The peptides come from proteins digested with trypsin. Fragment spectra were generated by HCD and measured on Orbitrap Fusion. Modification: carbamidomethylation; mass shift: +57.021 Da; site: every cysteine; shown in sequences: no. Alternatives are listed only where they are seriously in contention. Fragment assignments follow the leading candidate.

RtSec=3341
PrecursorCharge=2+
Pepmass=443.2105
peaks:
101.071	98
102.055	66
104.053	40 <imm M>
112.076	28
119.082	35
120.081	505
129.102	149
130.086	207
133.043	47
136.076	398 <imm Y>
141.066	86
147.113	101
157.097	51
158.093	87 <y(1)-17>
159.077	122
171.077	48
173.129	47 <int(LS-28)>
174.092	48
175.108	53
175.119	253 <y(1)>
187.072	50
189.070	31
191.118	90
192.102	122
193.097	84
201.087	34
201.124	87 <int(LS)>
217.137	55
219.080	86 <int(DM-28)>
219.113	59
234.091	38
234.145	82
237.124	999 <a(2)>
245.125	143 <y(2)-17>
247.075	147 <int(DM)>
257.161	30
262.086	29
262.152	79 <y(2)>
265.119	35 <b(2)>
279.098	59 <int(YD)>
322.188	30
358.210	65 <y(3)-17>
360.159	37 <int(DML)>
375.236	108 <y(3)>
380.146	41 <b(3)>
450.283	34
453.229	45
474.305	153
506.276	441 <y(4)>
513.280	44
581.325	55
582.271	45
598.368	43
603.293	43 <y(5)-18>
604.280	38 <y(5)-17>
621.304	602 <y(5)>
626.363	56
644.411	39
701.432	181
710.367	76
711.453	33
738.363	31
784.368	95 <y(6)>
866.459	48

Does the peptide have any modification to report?
No, nothing to report.

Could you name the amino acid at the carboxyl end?
R (arginine).

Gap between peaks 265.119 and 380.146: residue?
The interval measures 115.027 and matches aspartate (D), residue mass 115.027.

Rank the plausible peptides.
1) TYDMLSR | 99%
Likely interfering peptide: TTCTGVEMFRK (3+), giving y(1) 147.11, y(3) 450.28, y(4) 581.33, y(5) 710.37, y(7) 866.46